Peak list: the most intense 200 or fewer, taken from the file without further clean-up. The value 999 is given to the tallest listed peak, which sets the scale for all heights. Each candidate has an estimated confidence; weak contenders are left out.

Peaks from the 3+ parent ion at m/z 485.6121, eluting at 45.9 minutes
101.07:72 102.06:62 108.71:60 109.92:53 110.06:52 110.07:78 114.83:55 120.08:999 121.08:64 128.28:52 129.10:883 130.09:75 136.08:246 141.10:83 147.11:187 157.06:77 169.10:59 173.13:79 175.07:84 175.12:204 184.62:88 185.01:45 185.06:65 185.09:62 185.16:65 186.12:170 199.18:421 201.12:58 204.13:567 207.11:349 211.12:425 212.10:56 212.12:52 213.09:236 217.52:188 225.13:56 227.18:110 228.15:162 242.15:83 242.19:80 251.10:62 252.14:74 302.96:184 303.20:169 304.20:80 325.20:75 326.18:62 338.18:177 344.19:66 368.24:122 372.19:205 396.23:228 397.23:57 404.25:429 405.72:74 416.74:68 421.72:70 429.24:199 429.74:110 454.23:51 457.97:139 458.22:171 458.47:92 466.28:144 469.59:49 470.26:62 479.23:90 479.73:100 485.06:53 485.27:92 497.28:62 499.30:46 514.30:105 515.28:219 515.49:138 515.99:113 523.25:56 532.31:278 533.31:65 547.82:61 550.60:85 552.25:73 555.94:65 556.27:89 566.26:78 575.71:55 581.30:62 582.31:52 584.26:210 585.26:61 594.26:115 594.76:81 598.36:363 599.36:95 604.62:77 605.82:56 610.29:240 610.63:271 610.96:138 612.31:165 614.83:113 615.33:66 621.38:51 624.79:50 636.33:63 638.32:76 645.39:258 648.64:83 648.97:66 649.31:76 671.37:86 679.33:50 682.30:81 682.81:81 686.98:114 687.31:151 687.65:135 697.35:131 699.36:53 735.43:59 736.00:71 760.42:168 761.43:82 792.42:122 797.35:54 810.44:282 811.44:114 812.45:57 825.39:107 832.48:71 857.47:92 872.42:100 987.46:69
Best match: LLKGGEPDLQTVGK
Match confidence: almost certain, 99%
Formula: C64H111N17O21
Theoretical neutral mass: 1453.8140 Da
Error: +0.3 ppm
Bond coverage: 10 of 13
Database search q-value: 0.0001
Protein: Nucleolar GTP-binding protein 2 (GNL2, Q13823)
Observed mass: 1453.814 Da
Peak assignments:
imm Q 101.07
imm E 102.06
y1-H2O 129.10
y1-NH3 130.09
y1 147.11
y2-H2O 186.12
a2 199.18
y2 204.13
b2 227.18
y3 303.20
y3 iso1 304.20
int(KGGE) 372.19
y4 404.25
b8 2+ 405.72
y8 2+ 429.24
y8 2+ iso1 429.74
int(DLQT) 458.22
y5-H2O 514.30
y5-NH3 515.28
y5 532.31
b6 598.36
b6 iso1 599.36
y12-H2O 2+ 605.82
y12 2+ 614.83
y12 2+ iso1 615.33
y6 645.39
y13 2+ 671.37
y7 760.42
y7 iso1 761.43
b8-H2O 792.42
b8 810.44
b8 iso1 811.44
b8 iso2 812.45
y8 857.47

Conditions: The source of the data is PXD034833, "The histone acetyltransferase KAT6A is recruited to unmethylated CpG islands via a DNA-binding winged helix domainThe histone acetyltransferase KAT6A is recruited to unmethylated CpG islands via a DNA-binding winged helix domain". Organism(s): Homo sapiens. Recorded for this sample: strain: HEK293; material: cells; extract: FLAG immunoprecipitation. Protease: trypsin. Spectra were acquired by HCD fragmentation; the instrument was Q Exactive HF.